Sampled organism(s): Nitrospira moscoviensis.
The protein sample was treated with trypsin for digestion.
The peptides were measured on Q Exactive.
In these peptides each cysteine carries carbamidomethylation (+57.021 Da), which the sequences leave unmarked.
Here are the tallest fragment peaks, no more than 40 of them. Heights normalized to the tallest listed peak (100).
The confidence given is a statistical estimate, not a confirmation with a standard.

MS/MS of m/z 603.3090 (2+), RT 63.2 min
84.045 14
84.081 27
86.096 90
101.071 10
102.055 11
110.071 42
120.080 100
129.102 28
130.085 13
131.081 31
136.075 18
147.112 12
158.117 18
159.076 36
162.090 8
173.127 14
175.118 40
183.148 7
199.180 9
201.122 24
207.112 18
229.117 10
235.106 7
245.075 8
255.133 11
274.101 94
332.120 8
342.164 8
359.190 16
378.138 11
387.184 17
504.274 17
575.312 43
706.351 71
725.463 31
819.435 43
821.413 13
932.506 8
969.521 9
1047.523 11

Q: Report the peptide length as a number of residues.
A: 11 residues.

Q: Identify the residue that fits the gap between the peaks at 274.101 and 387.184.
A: Taking the difference yields 113.083, in agreement with leucine or isoleucine (L/I), residue mass 113.084.

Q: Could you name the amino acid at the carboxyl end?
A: That is arginine (R).

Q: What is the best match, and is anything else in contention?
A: SADLLMASIER (prob. 99%)

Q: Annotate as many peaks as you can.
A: {"84.05": "imm E-H2O", "86.10": "imm L/I", "102.06": "imm E", "131.08": "a2", "159.08": "b2", "173.13": "int. SI-CO", "175.12": "y1", "201.12": "int. SI", "229.12": "int. DL", "274.10": "b3", "359.19": "a4", "387.18": "b4", "504.27": "y4", "575.31": "y5", "706.35": "y6", "819.44": "y7"}

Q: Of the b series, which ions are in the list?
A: b2, b3 and b4.